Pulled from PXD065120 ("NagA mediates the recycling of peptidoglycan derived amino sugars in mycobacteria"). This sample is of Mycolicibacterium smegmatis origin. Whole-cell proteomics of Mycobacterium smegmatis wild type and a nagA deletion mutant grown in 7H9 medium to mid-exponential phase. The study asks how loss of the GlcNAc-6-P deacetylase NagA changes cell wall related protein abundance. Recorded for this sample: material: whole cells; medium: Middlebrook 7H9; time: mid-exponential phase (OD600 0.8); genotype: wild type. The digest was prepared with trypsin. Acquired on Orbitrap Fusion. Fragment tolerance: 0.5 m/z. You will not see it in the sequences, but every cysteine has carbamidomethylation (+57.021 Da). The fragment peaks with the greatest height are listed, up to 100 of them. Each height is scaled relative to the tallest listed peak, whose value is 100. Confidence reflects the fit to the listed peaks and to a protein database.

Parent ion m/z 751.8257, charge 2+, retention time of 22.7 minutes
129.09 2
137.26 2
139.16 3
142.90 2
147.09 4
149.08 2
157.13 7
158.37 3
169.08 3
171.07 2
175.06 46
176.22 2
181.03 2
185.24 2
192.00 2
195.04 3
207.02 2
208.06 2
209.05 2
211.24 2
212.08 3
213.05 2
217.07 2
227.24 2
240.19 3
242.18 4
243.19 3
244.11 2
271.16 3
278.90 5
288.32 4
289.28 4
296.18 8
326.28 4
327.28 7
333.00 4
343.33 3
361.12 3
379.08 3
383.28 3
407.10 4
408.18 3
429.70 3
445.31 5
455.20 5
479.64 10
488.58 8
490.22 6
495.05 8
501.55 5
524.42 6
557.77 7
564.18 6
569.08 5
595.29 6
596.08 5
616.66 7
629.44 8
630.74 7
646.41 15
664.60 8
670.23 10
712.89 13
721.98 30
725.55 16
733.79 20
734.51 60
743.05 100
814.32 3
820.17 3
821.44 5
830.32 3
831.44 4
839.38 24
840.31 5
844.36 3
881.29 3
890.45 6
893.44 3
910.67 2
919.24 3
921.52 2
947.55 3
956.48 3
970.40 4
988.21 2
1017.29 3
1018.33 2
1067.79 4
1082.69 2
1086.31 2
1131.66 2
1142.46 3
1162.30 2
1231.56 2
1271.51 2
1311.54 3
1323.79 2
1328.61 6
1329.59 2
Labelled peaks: [(175.06, "y(1) +R"), (595.29, "b(4)"), (839.38, "b(6) +ED"), (1142.46, "b(8) +FR"), (1328.61, "b(10) +AD"), (157.13, "y(1)-H2O"), (343.33, "y(3)-H2O"), (646.41, "y(5)-H2O"), (890.45, "y(7)-H2O"), (821.44, "b(6)-H2O"), (1311.54, "b(10)-NH3"), (296.18, "a(2)"), (743.05, "precursor-H2O++"), (840.31, "b(6) isotope"), (1329.59, "b(10) isotope")]
Matches:
#1 CYRDEDFRADR (prob. 85%)
#2 something else (prob. 15%)
Formula: C61H91N21O22S | Error: +0.0 ppm | Bond coverage: 4 of 10 | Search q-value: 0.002 | Protein: Aspartate--tRNA(Asp/Asn) ligase (aspS, A0QWN3) | Measured neutral mass: 1501.637 Da | Residues the ladder does not order: C1-D4, E5-D6, F7-R8, A9-D10